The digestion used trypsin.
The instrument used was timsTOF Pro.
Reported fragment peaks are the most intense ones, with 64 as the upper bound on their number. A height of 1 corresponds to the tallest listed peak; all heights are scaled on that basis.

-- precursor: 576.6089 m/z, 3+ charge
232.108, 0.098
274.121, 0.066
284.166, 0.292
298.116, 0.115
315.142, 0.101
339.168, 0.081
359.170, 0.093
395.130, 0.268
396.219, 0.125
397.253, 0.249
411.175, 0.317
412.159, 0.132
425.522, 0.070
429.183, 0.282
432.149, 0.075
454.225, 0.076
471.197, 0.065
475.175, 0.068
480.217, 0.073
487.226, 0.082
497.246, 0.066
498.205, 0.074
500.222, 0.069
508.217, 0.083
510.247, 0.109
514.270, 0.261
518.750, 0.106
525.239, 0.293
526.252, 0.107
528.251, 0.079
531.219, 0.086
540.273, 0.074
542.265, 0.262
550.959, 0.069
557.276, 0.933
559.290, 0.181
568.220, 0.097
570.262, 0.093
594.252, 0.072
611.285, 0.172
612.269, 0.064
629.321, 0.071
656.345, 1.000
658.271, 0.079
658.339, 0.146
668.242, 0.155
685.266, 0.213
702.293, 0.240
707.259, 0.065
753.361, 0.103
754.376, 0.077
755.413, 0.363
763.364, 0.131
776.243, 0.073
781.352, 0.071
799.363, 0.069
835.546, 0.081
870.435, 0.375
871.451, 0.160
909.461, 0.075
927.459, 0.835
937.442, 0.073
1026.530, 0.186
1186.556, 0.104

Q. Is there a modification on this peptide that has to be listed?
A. Yes: carbamidomethylation on C5 and carbamidomethylation on C11.

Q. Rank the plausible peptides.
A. WQNLC[+57.0215]VGDVVC[+57.0215]LHK
Confidence in the match: 0.99
Next best: none

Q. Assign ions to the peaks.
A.
656.345  y(5)
557.276  y(4)
927.459  y(8)
870.435  y(7)
755.413  y(6)
411.175  b(3)-H2O
525.239  b(4)-NH3
284.166  y(2)
429.183  b(3)
542.265  b(4)
514.270  a(4)
397.253  y(3)
702.293  b(5)
685.266  b(5)-NH3
1026.530  y(9)
412.159  b(3)-NH3
298.116  b(2)-NH3
1186.556  y(10)
315.142  b(2)
359.170  int VVC[+57.0215]
487.226  int NLC[+57.0215]V
432.149  int C[+57.0215]VGD

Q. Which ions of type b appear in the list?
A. b2, b3, b4 and b5.

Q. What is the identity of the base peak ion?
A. At m/z 656.345 the ion is y(5), which denotes the last 5 residues (VCLHK), charge 1+.

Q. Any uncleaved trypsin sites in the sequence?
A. Zero missed sites.